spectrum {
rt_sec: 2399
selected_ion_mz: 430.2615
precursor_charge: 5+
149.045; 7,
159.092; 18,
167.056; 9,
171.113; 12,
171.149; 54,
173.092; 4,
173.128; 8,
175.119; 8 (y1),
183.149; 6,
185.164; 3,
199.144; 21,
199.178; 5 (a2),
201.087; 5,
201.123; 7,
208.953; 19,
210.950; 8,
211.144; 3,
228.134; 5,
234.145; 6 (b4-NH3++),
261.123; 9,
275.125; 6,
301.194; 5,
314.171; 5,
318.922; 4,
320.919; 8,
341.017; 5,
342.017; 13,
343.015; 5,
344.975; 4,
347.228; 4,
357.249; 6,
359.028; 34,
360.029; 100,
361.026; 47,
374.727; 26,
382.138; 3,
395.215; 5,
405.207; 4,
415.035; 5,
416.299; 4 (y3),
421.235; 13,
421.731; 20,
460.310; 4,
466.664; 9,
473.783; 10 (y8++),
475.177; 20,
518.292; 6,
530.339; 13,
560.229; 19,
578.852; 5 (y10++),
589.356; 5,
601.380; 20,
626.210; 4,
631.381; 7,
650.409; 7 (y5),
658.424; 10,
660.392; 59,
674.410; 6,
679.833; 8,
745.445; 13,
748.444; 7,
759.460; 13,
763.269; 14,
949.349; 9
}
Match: LLKEVSALHPLPAQPHLKR
Confidence: probable, 90%
Modifications: none; Formula: C99H167N29O24; Mass error: -1.3 ppm; Share of listed intensity explained: 6%; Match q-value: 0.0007; Neutral mass: 2146.271 Da

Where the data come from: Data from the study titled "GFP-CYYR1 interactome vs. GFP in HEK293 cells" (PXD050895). Sample from Homo sapiens. Sample details: strain: HEK293; material: cell lysate; extract: GFP-Trap affinity pull-down. Proteins were proteolysed with trypsin. The fragmentation method was HCD, and the measurements were made on Q Exactive HF-X.